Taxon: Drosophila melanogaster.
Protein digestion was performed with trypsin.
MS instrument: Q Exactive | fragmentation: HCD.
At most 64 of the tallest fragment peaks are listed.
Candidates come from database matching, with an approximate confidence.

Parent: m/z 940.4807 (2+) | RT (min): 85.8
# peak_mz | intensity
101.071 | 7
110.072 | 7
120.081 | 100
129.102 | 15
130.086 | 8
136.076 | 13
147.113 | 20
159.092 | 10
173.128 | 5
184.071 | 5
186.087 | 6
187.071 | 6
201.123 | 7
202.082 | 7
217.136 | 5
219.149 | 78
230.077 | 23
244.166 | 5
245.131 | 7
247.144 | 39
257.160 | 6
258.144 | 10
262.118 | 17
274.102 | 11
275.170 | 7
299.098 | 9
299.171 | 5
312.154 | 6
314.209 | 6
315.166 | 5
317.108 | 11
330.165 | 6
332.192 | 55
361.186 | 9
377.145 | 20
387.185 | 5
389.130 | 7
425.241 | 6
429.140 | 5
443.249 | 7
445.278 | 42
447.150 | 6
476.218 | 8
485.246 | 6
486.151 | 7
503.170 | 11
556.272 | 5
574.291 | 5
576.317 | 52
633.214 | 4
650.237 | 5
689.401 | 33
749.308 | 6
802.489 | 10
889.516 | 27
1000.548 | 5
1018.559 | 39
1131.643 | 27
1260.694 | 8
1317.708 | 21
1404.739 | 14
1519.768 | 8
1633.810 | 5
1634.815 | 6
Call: VFNDSGEIESIIMLGQK, confident
PTMs: none; Formula: C82H134N20O28S; Theoretical neutral mass: 1878.9397 Da; Precursor mass error: +3.8 ppm; Intensity explained: 89%; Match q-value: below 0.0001; Measured neutral mass: 1878.947 Da; Order not fixed by the main ion series: V1-F2
Peak annotations: {"101.071": "imm(Q)", "120.081": "imm(F)", "129.102": "y1-18", "130.086": "y1-17", "147.113": "y1", "173.128": "int(SI-28)", "186.087": "int(GQ)", "187.071": "int(GE)", "201.123": "int(SI)", "202.082": "int(ND-28)", "217.136": "int(IM-28)", "219.149": "a2", "230.077": "int(ND)", "245.131": "int(IM)", "247.144": "b2", "257.160": "y2-18", "258.144": "y2-17", "262.118": "int(FN)", "274.102": "int(SGE)", "275.170": "y2", "299.098": "int(NDS-18)", "299.171": "int(LGQ)", "312.154": "int(IES-18)", "314.209": "int(SII)", "315.166": "y3-17", "317.108": "int(NDS)", "330.165": "int(IES)", "332.192": "y3", "361.186": "b3", "377.145": "int(FND)", "387.185": "int(SGEI)", "389.130": "int(DSGE)", "443.249": "int(IESI)", "445.278": "y4", "476.218": "b4", "576.317": "y5", "689.401": "y6", "749.308": "b7", "802.489": "y7", "889.516": "y8", "1000.548": "y9-18", "1018.559": "y9", "1131.643": "y10", "1260.694": "y11", "1317.708": "y12", "1404.739": "y13", "1519.768": "y14", "1633.810": "y15", "1634.815": "y15 isotope"}